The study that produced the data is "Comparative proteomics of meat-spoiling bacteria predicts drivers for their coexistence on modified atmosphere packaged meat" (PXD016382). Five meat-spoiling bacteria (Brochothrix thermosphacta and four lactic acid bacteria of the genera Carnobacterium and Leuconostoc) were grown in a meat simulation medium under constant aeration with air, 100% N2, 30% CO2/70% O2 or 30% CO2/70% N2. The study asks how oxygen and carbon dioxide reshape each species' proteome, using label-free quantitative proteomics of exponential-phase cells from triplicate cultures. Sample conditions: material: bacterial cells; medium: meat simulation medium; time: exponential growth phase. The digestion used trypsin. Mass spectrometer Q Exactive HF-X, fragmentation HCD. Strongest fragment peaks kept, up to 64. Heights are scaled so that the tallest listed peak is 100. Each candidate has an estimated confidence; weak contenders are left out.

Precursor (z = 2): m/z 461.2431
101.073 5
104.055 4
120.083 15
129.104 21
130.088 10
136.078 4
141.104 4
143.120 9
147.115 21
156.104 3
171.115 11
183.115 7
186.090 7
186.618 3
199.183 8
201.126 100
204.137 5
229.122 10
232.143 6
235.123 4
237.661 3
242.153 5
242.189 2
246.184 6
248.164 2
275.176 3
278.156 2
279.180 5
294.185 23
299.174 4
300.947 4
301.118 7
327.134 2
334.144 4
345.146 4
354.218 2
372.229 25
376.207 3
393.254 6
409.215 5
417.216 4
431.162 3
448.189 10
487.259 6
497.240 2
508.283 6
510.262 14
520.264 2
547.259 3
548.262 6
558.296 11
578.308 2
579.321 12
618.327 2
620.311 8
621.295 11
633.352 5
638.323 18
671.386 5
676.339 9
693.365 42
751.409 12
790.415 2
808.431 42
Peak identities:
y(1) +K	147.115
y(2) +V	246.184
y(3) +F	393.254
y(4) +D	508.283
y(5) +A	579.321
y(6) +N	693.365
b(2) +DL	229.122
y(1)-H2O	129.104
y(1)-NH3	130.088
y(6)-NH3	676.339
a(2)	201.126
internal LNA	299.174
internal NAD	301.118
internal ADF	334.144
internal NADF	448.189
immonium F	120.083
Best hit: DLNADFVK 0.99
Modified residues: none
Elemental formula: C41H64N10O14
Calculated monoisotopic mass: 920.4603 Da
Precursor error: +12.2 ppm
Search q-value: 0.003
Observed mass: 920.472 Da
Cleavage: one end was not made by the enzyme